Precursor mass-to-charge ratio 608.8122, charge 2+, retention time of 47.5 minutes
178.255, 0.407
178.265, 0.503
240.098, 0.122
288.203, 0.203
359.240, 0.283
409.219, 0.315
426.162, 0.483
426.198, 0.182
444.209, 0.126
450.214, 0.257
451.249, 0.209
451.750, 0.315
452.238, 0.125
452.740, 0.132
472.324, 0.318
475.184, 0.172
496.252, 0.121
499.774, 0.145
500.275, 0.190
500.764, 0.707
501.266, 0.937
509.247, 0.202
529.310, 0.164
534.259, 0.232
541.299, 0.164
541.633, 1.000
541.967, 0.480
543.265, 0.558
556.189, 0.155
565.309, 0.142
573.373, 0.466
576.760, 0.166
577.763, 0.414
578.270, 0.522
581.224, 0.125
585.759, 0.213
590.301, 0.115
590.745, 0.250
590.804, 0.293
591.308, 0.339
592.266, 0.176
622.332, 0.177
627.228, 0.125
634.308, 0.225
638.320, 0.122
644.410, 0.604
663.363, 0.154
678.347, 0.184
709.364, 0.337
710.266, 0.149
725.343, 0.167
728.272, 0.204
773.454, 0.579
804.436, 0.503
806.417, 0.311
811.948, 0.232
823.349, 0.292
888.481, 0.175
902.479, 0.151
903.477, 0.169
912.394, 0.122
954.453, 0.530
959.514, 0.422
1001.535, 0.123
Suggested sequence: QEADEATLARL
Match probability: 0.99
Other contenders: none close
PTMs: none; Error: +0.3 ppm; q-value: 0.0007; Protein match: Glial fibrillary acidic protein (GFAP, P14136); Observed mass: 1215.610 Da; Residues whose order the peaks leave open: Q1-E2
Fragment assignments: 644.410 y6 | 773.454 y7 | 543.265 b10^2 | 426.162 b4-H2O | 573.373 y5 | 959.514 y9 | 472.324 y4 | 359.240 y3 | 534.259 b10-H2O^2 | 728.272 b7-NH3 | 288.203 y2 | 888.481 y8 | 556.189 b5-NH3 | 627.228 b6-NH3 | 240.098 b2-H2O | 912.394 b9-NH3

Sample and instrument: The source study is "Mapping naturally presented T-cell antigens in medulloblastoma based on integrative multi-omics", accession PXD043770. Sample from Homo sapiens. Conditions of this sample: material: brain tumor tissue; clinical group: medulloblastoma; extract: HLA class I immunoprecipitation (W6/32). Undigested sample; no protease applied. Run on Orbitrap Fusion Lumos, fragmented with CID.